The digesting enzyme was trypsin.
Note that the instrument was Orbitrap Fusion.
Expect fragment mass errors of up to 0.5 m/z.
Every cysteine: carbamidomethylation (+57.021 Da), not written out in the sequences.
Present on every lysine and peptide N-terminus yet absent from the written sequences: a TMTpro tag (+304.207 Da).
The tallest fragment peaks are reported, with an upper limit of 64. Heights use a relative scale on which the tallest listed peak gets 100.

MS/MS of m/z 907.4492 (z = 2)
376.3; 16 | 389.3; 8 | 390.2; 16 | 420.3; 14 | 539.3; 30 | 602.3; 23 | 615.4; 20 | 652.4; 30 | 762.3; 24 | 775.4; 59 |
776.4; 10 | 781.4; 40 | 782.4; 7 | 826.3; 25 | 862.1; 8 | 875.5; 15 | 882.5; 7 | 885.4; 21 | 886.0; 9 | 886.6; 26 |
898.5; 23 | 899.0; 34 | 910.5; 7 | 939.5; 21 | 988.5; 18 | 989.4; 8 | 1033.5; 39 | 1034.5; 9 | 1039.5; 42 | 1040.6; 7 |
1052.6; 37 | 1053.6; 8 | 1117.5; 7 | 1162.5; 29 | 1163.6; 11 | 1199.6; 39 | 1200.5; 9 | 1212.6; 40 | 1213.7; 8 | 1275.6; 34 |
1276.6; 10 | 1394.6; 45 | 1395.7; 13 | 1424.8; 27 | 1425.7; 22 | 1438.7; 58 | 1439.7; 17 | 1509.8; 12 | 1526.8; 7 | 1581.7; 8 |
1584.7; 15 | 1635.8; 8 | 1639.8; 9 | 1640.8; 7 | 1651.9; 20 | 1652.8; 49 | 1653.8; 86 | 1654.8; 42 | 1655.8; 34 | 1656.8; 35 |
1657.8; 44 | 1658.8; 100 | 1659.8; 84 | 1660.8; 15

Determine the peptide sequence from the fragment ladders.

Given a precursor m/z of 907.4492 and a charge of 2+, the neutral mass equals 1812.884 Da.

y ladder (C-terminus first), start = water + proton (19.018):
y 389.3: +370.3 = an unassigned stretch
y 615.4: +226.1 = possibly E + P, or L/I + L/I (order not shown)
y 775.4: +160.0 = C(+57.02)
y 1033.5: +258.1 = possibly E + E
y 1162.5: +129.0 = E
y 1275.6: +113.1 = L/I
y 1438.7: +163.1 = Y
Between the last y ion and the whole peptide (MH+): 375.2 = A with the terminal +304.21

Take a proton (1.007) as the start and read the b series from the N-terminus:
b1 376.3: +375.3 = A with the terminal +304.21
b2 539.3: +163.0 = Y
b3 652.4: +113.1 = L/I
b4 781.4: +129.0 = E
b5 910.5: +129.1 = E
b6 1039.5: +129.0 = E
b7 1199.6: +160.1 = C(+57.02)
b 1526.8: +327.2 = an unassigned stretch
b 1639.8: +113.0 = L/I
Remainder from the last b ion to MH+ minus water: 156.1 = R

From b 1526.8, y 389.3 and the neutral mass: 101.2 = T

That gives AYLEEEC<gap 226.1>TLR; these steps do not settle the rest. Mass does not tell L from I, so L stands for either.

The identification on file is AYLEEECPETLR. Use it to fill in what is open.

226.1: PE, 226.095 by calculation
Whole peptide: calculated 1812.889 Da, measured 1812.884.

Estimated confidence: confident, 99%
Annotated peaks:
389.3 → y3
615.4 → y5
775.4 → y6
1033.5 → y8
1162.5 → y9
1275.6 → y10
1438.7 → y11
376.3 → b1
539.3 → b2
652.4 → b3
781.4 → b4
910.5 → b5
1039.5 → b6
1199.6 → b7
1526.8 → b10
1639.8 → b11
882.5 → a5
898.5 → precursor-H2O++
776.4 → y6 13C
782.4 → b4 13C
1034.5 → y8 13C
1040.6 → b6 13C
1163.6 → y9 13C
1200.5 → b7 13C
1276.6 → y10 13C
1439.7 → y11 13C
1640.8 → b11 13C